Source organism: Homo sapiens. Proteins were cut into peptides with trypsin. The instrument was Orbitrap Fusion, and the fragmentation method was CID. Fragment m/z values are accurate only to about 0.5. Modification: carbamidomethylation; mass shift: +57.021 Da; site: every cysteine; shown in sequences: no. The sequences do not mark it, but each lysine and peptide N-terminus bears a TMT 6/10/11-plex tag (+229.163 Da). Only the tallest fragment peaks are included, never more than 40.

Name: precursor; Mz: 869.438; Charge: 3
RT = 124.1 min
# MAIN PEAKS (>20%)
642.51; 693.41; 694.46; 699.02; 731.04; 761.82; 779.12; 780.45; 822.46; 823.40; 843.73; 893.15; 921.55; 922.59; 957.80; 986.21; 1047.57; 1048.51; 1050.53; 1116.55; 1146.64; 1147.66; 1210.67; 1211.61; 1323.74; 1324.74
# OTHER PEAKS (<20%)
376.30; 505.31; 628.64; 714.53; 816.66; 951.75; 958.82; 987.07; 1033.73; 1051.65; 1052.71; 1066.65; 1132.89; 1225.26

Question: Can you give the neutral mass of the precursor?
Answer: 2605.292 Da, calculated as (m/z − 1.00728) × 3.

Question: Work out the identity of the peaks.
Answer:
  376.30 y1
  505.31 y2
  642.51 b10^2
  693.41 y4
  694.46 y4+i
  699.02 b11^2
  714.53 b5
  731.04 y10^2
  779.12 b12^2
  780.45 y11^2
  822.46 y5
  823.40 y5+i
  843.73 b13^2
  893.15 b14^2
  921.55 y6
  957.80 b15^2
  986.21 b16^2
  1047.57 b8
  1048.51 b8+i
  1050.53 y7
  1132.89 y18^2
  1146.64 b9
  1147.66 b9+i
  1210.67 y8
  1211.61 y8+i
  1323.74 y9
  1324.74 y9+i

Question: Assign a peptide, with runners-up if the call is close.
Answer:
* LGEGQFGEVHLCEVEGMEK [very strong]

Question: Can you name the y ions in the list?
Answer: y1, y2, y4, y5, y6, y7, y8, y9, y10, y11 and y18.

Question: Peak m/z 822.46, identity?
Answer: Ion: y5. m/z: 822.46. Corresponds to the last 5 residues (EGMEK), charge 1+.